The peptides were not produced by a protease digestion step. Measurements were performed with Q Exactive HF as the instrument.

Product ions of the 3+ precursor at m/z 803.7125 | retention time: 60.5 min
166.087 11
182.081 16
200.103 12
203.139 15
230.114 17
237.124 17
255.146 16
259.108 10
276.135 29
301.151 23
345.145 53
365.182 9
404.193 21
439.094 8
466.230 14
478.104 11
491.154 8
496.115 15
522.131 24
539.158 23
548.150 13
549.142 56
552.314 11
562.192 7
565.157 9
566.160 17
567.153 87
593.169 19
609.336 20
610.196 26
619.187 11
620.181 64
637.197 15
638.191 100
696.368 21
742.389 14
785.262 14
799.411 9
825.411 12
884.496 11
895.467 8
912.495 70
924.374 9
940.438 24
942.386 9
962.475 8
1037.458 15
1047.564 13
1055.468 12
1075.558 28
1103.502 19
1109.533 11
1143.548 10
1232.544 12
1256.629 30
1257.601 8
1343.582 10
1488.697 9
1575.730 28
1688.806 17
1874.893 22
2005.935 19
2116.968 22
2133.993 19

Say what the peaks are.
255.15 y2 | 259.11 b2-NH3 | 276.14 b2 | 404.19 b3 | 552.31 y5 | 609.34 y6 | 696.37 y7 | 825.41 y8 | 940.44 y9 | 1103.50 y10 | 1232.54 y11 | 1343.58 y12-NH3 | 1488.70 y13 | 1575.73 y14 | 1688.81 y15 | 1874.89 y16 | 2005.94 y17 | 2116.97 y18-NH3 | 2133.99 y18

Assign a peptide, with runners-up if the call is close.
FQQMWISKQEYDESGPSIVH
Reliability: almost certain
Alternatives: -